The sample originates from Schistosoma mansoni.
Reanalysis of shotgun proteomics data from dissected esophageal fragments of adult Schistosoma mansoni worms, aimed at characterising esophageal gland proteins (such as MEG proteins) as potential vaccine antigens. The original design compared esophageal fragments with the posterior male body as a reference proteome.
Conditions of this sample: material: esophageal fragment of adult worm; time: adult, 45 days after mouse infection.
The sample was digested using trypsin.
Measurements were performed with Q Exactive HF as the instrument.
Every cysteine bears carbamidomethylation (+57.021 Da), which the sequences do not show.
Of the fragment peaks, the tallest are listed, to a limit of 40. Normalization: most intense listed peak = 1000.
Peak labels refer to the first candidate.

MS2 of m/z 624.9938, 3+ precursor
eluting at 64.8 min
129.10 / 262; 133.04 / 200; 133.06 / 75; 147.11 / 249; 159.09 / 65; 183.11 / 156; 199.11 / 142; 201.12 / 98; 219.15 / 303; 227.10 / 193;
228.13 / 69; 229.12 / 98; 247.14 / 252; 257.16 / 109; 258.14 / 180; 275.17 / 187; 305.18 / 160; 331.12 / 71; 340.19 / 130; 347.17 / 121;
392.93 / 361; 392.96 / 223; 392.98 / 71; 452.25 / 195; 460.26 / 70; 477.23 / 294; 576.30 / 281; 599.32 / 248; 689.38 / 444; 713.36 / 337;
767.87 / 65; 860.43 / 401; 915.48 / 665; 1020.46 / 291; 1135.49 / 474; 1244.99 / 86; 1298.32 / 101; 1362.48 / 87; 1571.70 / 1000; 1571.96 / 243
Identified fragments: y1 (147.11); y2 (275.17); y4 (477.23); y5 (576.30); y6 (689.38); y8 (915.48); b2 (247.14); y1-H2O (129.10); y2-H2O (257.16); y2-NH3 (258.14); b6-NH3 (599.32); b7-H2O (713.36); a2 (219.15); SDQ internal (331.12); PEL internal (340.19); FAQ internal (347.17); FAQL internal (460.26)
Candidate: VFAQLGDLNPELVSDQK (confidence 90%)
Molecular formula: C83H133N21O28
Precursor error: -1.8 ppm
Source protein: Eukaryotic translation initiation factor 2 subunit 2 (C4QPK4)
Species: Schistosoma mansoni
Probable co-eluting peptide: LDCFNFFGTK [z=2] - b2 (229.12); y3 (305.18); y4 (452.25); y7 (860.43); y8 (1020.46); y9 (1135.49)